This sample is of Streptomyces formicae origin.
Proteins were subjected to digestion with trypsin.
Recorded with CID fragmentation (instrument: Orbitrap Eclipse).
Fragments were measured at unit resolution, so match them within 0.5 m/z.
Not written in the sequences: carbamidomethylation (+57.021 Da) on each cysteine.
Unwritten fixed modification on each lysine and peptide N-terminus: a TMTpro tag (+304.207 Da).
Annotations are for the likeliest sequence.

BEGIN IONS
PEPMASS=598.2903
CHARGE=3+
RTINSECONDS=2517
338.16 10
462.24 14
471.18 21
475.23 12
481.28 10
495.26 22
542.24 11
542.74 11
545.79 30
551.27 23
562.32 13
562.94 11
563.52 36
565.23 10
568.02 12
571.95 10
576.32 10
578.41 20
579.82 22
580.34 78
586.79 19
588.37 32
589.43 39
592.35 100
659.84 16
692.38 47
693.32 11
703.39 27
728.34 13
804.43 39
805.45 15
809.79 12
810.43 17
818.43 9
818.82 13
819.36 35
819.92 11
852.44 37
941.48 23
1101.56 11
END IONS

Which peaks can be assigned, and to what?
y2+ 338.16 | y3+ 475.23 | y4+ 588.37 | y5+ 703.39 | y6+ 804.43 | y7+ 941.48 | y7++ 471.18 | y8+ 1101.56 | y8++ 551.27 | b4+ 692.38 | b5+ 852.44 | b6++ 495.26 | b7++ 545.79 | b9++ 659.84 | b10++ 728.34 | b11++ 809.79 | y7-H2O++ 462.24 | y8-H2O++ 542.24 | parent-H2O+++ 592.35 | b4+ iso1 693.32 | y6+ iso1 805.45

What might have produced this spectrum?
1. ACGVCHTDLHYR: firm, 99%